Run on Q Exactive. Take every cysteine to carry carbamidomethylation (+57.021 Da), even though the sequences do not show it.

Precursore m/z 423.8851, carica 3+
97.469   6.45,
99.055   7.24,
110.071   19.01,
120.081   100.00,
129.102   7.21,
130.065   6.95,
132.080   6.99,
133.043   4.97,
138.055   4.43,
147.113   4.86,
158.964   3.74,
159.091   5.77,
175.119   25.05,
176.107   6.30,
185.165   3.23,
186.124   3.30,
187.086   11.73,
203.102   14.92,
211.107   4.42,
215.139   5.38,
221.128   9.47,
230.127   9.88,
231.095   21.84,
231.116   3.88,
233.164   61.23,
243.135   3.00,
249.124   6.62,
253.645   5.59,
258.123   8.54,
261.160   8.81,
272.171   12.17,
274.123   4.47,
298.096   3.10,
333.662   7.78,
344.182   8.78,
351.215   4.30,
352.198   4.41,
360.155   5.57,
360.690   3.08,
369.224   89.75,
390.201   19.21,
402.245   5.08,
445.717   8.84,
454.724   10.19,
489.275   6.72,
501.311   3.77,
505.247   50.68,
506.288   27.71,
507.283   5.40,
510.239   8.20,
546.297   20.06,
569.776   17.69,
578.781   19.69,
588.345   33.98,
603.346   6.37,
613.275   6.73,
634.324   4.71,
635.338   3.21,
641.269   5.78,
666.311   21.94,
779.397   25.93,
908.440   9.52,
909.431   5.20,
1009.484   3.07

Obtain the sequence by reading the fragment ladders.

The precursor is at m/z 423.8851, its charge is 3+, and its neutral mass is 1268.633 Da.

y ladder, read from the C-terminal end, beginning with water plus a proton (19.018):
y1 175.119: +156.101 = R
y2 272.171: +97.052 = P
y3 369.224: +97.053 = P
y5 666.311: +297.087 = a gap, perhaps C(+57.02) + H
y6 779.397: +113.086 = L/I
y7 908.440: +129.043 = E
y8 1009.484: +101.044 = T
From: last y ion; to: whole peptide (MH+); difference: 260.16 = a gap, perhaps F + L/I

These singly charged ions give only part of the sequence: (260.16 Da)TEL(297.087 Da)PPR. Read L as L or I.

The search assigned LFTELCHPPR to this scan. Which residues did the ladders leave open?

LF weighs 260.152, for the gap of 260.16.
C(+57.02)H weighs 297.090, for the gap of 297.087.
Calculated mass 1268.634 Da; observed 1268.633 Da.

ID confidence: 99%
Peak annotations: 120.081 [imm F], 369.224 [y3], 233.164 [a2], 505.247 [y8^2], 779.397 [y6], 175.119 [y1], 666.311 [y5], 231.095 [int(TE)], 578.781 [y9^2], 390.201 [y6^2], 110.071 [imm H], 569.776 [y9-H2O^2], 203.102 [int(TE-CO)], 272.171 [y2], 454.724 [y7^2], 908.440 [y7], 221.128 [int(FT-CO)], 445.717 [y7-H2O^2], 261.160 [b2], 344.182 [int(TEL)], 333.662 [y5^2], 249.124 [int(FT)], 253.645 [y4^2], 215.139 [int(EL-CO)], 909.431 [y7 iso1], 133.043 [imm C(cam)], 274.123 [int(LC)], 352.198 [y3-NH3], 351.215 [y3-H2O], 231.116 [int(FT-H2O)], 298.096 [int(CH)], 1009.484 [y8], 243.135 [int(EL)]